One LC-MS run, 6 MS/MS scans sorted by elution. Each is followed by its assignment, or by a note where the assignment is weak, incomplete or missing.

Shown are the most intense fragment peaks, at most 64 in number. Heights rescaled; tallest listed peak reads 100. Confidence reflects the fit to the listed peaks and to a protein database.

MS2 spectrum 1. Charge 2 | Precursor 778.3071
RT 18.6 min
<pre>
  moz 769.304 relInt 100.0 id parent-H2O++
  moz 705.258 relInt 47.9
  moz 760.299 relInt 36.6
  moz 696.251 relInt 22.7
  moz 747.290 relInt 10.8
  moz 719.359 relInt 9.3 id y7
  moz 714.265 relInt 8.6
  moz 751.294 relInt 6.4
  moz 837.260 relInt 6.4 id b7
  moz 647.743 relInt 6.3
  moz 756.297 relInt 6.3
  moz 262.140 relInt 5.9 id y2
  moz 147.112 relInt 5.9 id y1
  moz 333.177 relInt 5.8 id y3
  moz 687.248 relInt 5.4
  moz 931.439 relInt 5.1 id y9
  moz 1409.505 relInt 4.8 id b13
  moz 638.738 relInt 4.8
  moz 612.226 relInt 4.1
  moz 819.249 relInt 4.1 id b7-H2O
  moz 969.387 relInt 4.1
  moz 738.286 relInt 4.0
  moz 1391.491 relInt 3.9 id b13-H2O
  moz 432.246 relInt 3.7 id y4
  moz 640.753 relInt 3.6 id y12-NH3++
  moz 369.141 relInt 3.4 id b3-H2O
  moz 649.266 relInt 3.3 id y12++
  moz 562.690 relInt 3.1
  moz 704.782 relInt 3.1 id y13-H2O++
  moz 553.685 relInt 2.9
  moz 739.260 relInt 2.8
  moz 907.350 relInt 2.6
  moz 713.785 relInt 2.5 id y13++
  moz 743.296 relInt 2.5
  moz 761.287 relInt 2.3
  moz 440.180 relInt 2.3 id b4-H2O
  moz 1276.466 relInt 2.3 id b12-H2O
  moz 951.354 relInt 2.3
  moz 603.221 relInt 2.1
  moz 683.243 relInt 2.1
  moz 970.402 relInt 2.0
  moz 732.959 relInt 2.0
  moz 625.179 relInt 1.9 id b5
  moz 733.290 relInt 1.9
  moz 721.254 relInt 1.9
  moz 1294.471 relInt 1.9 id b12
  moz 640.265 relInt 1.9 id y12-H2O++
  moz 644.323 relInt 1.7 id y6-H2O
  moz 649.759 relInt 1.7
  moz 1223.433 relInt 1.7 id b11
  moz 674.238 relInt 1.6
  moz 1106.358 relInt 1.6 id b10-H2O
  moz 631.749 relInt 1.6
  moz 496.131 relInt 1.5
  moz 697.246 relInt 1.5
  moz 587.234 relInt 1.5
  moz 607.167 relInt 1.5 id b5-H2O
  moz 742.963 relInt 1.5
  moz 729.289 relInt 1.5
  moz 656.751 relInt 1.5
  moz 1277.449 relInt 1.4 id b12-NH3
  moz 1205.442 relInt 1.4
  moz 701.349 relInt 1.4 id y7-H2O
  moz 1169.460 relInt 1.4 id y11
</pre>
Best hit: EEQAEPDGTEVADK, carrying a calcium ion in place of two protons (+37.947 Da) at an undetermined site (90%)
Observed mass: 1554.600 Da

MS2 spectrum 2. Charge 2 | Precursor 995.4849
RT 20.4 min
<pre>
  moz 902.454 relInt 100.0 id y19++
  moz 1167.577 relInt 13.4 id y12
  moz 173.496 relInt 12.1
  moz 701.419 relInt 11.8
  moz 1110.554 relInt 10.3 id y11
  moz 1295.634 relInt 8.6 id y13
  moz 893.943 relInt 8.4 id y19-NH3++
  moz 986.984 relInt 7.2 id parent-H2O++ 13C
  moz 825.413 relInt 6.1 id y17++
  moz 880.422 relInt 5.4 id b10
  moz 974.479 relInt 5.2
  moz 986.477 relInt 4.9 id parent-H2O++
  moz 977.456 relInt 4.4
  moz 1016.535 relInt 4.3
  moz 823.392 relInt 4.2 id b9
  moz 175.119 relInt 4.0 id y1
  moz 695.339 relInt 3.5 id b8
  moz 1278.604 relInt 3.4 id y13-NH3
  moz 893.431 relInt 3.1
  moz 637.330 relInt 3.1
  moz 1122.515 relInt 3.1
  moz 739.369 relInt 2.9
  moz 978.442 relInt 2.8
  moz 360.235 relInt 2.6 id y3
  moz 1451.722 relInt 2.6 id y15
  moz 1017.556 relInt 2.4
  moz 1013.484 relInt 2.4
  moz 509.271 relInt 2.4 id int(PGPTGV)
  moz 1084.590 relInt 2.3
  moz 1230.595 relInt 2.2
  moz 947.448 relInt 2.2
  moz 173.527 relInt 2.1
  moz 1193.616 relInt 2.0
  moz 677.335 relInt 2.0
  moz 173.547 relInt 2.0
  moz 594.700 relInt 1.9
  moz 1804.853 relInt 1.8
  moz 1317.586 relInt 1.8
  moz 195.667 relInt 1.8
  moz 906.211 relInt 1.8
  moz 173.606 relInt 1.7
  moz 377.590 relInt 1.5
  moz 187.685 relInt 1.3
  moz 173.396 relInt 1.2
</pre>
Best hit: GEPGPTGVQGPP[Oxidation]GPAGEEGKR (35%)
Observed mass: 1988.955 Da

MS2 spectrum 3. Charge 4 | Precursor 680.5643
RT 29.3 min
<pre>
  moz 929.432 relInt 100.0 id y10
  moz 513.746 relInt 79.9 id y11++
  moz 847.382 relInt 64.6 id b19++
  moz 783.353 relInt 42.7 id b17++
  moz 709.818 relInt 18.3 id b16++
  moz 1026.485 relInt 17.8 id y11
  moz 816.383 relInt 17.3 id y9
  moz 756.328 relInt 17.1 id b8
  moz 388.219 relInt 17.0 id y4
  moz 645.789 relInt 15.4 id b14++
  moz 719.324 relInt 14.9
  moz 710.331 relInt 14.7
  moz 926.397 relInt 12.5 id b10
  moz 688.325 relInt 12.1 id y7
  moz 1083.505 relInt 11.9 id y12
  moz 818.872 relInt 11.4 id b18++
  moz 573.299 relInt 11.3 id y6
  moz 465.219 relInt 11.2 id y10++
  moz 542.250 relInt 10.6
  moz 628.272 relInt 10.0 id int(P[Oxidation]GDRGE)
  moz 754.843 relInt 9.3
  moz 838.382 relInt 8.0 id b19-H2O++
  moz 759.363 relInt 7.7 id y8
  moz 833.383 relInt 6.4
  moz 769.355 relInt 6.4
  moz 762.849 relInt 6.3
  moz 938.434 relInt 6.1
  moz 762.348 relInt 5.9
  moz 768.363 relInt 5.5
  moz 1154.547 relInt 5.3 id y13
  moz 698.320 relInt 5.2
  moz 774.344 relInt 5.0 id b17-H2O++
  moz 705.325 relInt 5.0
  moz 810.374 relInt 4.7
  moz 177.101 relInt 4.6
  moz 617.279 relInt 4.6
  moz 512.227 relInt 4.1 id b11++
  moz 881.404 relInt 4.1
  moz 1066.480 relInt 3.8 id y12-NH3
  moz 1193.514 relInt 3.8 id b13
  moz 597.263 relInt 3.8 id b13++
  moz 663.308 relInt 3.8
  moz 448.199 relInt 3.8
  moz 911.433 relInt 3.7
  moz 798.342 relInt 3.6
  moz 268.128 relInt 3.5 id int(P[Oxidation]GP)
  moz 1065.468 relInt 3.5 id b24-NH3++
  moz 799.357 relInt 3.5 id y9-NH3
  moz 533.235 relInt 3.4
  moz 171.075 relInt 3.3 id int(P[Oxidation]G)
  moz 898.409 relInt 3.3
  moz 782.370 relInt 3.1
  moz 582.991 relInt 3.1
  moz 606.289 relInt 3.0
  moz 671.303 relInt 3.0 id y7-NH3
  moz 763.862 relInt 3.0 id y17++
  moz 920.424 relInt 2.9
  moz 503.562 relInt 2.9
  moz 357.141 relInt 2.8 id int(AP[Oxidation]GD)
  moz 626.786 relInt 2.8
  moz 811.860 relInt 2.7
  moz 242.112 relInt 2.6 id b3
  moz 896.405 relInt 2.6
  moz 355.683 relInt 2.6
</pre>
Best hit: GAP[Oxidation]GDRGEP[Oxidation]GPP[Oxidation]GPAGFAGPP[Oxidation]GADGQP[Oxidation]GAK (40%)
Observed mass: 2718.228 Da

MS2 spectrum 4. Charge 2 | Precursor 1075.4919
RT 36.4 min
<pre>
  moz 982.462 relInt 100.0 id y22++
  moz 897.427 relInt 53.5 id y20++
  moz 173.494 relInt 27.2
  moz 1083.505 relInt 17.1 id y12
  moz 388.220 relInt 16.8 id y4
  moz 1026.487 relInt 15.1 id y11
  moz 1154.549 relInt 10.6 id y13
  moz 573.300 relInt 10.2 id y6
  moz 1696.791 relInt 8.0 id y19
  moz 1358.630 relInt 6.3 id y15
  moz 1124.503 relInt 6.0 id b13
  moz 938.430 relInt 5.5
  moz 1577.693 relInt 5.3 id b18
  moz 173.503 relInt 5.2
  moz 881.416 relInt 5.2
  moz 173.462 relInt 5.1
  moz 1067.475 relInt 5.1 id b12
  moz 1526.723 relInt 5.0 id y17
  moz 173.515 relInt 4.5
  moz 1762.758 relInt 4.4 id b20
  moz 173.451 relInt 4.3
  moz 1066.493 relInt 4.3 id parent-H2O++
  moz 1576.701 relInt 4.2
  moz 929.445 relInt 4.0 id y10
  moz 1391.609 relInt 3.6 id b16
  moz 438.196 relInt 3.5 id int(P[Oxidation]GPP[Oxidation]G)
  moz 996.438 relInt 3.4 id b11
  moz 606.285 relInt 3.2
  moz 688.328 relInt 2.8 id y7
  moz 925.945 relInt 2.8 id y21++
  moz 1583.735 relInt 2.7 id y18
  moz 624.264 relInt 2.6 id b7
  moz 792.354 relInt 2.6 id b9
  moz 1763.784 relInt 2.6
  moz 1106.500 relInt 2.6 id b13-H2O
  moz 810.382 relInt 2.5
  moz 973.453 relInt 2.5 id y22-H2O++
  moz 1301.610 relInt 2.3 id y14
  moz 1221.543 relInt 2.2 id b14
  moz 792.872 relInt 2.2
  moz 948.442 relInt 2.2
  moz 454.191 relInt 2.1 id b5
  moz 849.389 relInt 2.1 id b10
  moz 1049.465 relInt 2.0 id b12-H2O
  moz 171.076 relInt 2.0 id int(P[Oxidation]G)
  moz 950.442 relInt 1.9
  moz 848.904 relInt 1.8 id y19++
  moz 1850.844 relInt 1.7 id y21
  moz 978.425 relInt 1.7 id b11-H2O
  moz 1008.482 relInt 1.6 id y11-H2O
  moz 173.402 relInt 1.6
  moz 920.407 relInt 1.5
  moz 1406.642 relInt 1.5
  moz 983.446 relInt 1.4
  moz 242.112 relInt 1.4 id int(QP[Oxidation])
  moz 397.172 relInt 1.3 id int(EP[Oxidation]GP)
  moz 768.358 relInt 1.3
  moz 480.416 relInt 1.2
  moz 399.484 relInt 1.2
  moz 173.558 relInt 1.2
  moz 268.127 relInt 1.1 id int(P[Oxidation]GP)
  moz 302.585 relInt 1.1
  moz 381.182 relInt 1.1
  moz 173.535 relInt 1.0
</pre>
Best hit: GEP[Oxidation]GPP[Oxidation]GPAGFAGPP[Oxidation]GADGQP[Oxidation]GAK (75%)
Observed mass: 2148.969 Da

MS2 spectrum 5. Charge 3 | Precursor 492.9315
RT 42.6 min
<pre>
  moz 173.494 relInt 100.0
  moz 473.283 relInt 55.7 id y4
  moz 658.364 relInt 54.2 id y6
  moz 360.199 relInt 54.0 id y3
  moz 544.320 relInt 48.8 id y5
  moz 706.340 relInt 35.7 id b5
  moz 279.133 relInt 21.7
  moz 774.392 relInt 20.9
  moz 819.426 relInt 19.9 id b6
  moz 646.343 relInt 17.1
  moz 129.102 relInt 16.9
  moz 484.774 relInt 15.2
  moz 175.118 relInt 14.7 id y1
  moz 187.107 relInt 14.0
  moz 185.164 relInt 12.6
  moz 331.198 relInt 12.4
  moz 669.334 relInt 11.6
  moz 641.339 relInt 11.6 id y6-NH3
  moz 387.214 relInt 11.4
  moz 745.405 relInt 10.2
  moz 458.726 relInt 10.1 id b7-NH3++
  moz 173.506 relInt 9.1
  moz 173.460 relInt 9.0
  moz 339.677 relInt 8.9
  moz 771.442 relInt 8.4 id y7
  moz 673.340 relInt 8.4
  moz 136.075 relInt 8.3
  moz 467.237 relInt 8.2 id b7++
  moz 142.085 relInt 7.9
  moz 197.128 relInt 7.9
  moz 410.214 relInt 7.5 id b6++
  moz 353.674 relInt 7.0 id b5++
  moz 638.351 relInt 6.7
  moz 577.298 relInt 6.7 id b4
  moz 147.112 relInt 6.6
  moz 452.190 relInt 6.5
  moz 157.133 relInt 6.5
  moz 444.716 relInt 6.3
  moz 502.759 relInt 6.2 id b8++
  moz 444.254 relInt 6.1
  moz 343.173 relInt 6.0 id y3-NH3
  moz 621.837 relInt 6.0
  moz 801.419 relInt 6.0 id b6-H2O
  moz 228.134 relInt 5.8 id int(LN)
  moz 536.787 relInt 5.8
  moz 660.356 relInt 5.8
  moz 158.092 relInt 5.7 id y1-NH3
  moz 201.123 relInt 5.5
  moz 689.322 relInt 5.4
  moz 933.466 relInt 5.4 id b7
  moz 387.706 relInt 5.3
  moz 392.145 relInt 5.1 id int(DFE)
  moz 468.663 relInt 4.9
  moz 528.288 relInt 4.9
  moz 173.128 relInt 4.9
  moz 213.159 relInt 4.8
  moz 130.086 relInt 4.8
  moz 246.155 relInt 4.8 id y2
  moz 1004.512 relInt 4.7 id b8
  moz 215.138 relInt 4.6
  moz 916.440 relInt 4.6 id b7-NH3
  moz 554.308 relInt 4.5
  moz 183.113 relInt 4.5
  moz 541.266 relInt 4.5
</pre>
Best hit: K[Carboxymethyl]KDFELNALNAR (40%) or KK[Carboxymethyl]DFELNALNAR (30%)
Positional isomers that this scan does not fully resolve.
Observed mass: 1475.773 Da

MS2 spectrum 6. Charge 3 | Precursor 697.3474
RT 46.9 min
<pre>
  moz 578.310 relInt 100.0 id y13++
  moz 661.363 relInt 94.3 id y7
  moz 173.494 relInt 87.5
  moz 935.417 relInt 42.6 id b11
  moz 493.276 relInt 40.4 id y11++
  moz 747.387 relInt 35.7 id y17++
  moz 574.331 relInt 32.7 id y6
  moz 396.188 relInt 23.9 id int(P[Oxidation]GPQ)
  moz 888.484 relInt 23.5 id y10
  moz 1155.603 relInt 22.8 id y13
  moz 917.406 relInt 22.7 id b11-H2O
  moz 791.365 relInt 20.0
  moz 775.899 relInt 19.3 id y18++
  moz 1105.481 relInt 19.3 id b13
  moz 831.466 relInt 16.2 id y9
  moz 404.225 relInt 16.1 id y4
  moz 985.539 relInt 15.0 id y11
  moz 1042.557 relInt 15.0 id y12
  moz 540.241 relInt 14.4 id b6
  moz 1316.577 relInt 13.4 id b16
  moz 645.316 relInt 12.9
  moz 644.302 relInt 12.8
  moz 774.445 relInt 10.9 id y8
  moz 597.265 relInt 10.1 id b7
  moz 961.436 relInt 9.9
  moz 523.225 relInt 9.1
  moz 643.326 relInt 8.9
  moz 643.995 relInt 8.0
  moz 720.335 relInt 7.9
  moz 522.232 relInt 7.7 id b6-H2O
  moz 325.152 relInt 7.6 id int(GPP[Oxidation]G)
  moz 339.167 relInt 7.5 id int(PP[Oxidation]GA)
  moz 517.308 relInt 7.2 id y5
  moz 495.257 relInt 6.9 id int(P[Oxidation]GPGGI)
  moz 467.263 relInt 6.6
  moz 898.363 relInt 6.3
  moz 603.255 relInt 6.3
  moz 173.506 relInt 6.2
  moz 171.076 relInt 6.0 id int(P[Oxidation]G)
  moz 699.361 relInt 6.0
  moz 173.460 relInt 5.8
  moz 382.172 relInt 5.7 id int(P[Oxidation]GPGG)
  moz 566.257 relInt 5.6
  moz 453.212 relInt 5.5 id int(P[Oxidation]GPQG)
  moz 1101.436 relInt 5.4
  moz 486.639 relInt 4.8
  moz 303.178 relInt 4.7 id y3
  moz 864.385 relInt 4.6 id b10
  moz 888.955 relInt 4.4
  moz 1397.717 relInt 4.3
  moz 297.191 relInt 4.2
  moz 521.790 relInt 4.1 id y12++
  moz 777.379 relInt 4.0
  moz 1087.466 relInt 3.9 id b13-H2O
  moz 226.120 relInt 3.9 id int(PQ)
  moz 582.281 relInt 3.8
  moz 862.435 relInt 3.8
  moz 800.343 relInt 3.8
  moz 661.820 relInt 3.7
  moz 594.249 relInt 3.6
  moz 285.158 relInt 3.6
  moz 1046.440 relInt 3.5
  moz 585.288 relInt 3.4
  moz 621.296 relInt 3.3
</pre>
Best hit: GSP[Oxidation]GPQGPP[Oxidation]GAP[Oxidation]GPGGISGITGAR (65%)
Observed mass: 2089.020 Da

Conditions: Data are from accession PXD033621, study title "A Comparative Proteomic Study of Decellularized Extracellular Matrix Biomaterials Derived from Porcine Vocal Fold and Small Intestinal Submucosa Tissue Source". Taxon: Sus scrofa. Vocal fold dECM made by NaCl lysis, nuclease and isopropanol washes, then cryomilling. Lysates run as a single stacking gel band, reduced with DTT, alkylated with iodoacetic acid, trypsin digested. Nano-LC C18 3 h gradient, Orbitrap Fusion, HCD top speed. Cleaved with trypsin. These spectra were measured on Orbitrap Fusion.